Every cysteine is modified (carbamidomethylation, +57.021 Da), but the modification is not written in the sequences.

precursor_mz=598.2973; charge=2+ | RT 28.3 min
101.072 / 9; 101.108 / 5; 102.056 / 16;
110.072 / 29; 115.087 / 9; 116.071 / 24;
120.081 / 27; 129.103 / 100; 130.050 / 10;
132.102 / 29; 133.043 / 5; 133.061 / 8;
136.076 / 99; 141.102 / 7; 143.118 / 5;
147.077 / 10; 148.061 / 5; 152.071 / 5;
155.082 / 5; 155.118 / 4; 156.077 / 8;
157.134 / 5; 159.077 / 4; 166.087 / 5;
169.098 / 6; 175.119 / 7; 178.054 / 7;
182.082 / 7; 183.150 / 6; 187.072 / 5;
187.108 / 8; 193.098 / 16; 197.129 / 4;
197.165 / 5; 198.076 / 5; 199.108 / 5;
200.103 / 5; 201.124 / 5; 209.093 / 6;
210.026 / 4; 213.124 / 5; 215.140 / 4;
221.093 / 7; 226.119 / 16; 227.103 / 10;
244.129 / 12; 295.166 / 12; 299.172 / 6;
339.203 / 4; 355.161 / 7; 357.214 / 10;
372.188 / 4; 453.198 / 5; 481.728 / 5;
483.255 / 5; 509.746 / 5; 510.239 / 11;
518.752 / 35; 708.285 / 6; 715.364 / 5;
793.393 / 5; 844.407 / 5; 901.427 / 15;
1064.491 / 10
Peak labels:
132.102  y_1 +L
295.166  y_2 +Y
244.129  b_2 +KD
357.214  b_3 +I
715.364  b_6 +KDD
844.407  b_7 +E
901.427  b_8 +G
1064.491  b_9 +Y
226.119  b_2-H2O
227.103  b_2-NH3
339.203  b_3-H2O
101.108  a_1
102.056  immonium E
136.076  immonium Y
Candidate peptides: {"KDIKDDEGYL": "almost certain"}
PTMs: none; Formula: C52H82N12O20; Calculated monoisotopic mass: 1194.5768 Da; Share of listed intensity explained: 33%; Precursor neutral mass: 1194.580 Da

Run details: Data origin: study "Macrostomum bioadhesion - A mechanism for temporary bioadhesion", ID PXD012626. Organism(s): Macrostomum lignano. Sample conditions: strain: DV1; material: tail tissue; extract: deglycosylated. The digesting enzyme was Lys-N. The spectra come from Q Exactive, and fragmentation was by HCD.